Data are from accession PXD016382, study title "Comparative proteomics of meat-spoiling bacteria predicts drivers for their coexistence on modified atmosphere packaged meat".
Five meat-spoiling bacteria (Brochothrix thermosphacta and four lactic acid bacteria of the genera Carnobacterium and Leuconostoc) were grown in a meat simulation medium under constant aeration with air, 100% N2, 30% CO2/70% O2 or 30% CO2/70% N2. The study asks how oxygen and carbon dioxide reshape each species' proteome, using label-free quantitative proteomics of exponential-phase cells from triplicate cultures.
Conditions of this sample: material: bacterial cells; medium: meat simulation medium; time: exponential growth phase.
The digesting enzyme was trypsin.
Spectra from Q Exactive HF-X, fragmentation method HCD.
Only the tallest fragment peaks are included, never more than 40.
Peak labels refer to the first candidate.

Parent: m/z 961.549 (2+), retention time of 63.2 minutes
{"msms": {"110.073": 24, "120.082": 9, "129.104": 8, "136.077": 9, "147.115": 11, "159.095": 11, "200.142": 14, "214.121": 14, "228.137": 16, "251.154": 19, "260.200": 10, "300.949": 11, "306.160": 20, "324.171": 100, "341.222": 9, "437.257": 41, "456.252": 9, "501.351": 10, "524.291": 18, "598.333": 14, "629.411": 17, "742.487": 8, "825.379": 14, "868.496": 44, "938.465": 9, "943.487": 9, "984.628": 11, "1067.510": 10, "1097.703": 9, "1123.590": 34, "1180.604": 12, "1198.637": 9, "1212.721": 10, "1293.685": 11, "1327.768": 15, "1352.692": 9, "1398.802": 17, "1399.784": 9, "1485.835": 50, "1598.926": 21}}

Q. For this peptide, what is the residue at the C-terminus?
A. K, lysine.

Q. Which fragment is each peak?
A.
110.073,H immonium
129.104,y1-H2O+
147.115,y1+
251.154,int HL
260.200,y2+
306.160,b3-H2O+
324.171,b3+
437.257,b4+
501.351,y4+
524.291,b5+
629.411,y5+
742.487,y6+
825.379,b8+
868.496,y15++
938.465,b9+
984.628,y8+
1067.510,b10+
1097.703,y9+
1180.604,b11+
1212.721,y10+
1293.685,b12+
1327.768,y11+
1398.802,y12+
1485.835,y13+
1598.926,y14+

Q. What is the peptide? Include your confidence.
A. SVHLSADDIELIQQLLK (99%)

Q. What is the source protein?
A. PTS sugar transporter subunit IIB (RAK27_00270, A0AAW9JP29, Carnobacterium maltaromaticum), residues 119 to 135.

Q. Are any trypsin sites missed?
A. Zero.

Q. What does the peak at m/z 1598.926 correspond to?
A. It is y14+ at m/z 1598.926: the last 14 residues (LSADDIELIQQLLK), charge 1+.